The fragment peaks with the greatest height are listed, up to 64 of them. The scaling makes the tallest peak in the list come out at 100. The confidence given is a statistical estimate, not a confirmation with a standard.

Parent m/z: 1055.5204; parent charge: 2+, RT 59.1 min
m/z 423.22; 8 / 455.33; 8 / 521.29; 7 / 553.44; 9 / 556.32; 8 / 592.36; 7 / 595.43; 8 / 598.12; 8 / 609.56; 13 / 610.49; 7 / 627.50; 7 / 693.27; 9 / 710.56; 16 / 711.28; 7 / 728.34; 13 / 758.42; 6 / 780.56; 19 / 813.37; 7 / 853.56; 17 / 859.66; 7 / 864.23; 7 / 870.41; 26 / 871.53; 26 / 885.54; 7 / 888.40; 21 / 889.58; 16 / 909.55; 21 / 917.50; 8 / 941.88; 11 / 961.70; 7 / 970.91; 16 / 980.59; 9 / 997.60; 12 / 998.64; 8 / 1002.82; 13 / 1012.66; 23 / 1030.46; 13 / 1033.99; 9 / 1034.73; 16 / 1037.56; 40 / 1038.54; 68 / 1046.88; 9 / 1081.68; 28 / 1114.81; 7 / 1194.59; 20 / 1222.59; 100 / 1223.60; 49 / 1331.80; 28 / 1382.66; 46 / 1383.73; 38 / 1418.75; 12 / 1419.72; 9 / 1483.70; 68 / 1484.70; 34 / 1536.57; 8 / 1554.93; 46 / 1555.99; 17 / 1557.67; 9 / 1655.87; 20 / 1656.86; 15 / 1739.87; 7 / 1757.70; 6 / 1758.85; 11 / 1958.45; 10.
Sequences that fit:
* GGINLTATC[Carbamidomethyl]PQSELDAETVK[Label:13C(6)]	firm
Modifications: carbamidomethylation on C9 and a heavy SILAC label on K20
Error: -4.4 ppm
Protein: Developmentally-regulated GTP-binding protein 1 (Drg1, P32233)
Location: 187-206
Protein's organism: Mus musculus
Measured neutral mass: 2109.026 Da
Ions assigned: y5 = 553.44, y9 = 997.60, y11 = 1222.59, y12 = 1382.66, y13 = 1483.70, y14 = 1554.93, y15 = 1655.87, y17(2+) = 941.88, b5 = 455.33, b6 = 556.32, b7 = 627.50, b8 = 728.34, b9 = 888.40, b15 = 1557.67, b17 = 1757.70, b8-17 = 711.28, b9-18 = 870.41, b9-17 = 871.53, b17-18 = 1739.87, y11 iso1 = 1223.60, y12 iso1 = 1383.73, y13 iso1 = 1484.70, y14 iso1 = 1555.99, y15 iso1 = 1656.86

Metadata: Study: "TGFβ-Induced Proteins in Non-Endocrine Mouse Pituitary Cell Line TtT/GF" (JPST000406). The biological material was derived from Mus musculus. Experimental condition: strain: TtT/GF; material: cultured cells; silac mix: vehicle (light) and TGFβ (heavy); fraction: fraction 3. The digest was prepared with trypsin. Acquisition was done on LTQ Orbitrap. Fragment tolerance: 0.5 m/z.